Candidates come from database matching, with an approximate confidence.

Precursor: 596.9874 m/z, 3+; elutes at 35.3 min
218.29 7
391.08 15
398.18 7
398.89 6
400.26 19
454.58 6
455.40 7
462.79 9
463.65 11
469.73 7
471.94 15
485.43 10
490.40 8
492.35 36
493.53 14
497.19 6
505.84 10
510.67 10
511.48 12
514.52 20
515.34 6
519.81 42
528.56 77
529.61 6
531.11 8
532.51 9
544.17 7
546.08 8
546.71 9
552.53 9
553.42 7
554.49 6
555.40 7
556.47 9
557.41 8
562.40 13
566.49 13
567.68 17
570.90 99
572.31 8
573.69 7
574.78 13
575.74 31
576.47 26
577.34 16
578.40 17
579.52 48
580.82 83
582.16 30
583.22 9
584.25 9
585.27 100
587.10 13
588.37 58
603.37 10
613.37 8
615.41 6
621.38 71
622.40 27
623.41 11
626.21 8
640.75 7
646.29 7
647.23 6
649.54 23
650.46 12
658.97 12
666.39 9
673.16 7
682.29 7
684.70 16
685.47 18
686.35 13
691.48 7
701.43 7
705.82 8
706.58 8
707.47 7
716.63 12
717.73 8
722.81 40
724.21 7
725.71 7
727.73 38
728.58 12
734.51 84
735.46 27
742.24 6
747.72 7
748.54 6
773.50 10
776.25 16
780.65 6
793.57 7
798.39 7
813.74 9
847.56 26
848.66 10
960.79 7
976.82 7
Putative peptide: SRKLAEQELIETSER (very high, 99%)
Modifications: none
Chemical formula: C74H129N23O28
Bond coverage: 8 of 14
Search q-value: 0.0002
Measured neutral mass: 1787.940 Da
Stretches of unproven order: S1-R2, K3-L4, Q7-E8, T12-R15
Annotation: 492.35 [y4] | 621.38 [y5] | 734.51 [y6] | 847.56 [y7] | 773.50 [y13²⁺] | 485.43 [b4] | 556.47 [b5] | 685.47 [b6] | 471.94 [b8²⁺] | 528.56 [b9²⁺] | 585.27 [b10²⁺] | 649.54 [b11²⁺] | 603.37 [y5-H2O] | 493.53 [y4 iso1] | 622.40 [y5 iso1] | 735.46 [y6 iso1] | 848.66 [y7 iso1]

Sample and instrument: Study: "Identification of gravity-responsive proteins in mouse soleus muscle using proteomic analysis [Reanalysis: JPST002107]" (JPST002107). The sample was prepared from Mus musculus. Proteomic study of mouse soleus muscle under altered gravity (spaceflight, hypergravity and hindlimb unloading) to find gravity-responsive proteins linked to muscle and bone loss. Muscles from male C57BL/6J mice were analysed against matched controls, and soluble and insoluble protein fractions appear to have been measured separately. The digest was prepared with trypsin. The fragmentation method was CID, and the measurements were made on LTQ Orbitrap Elite. Fragment tolerance: 0.5 m/z.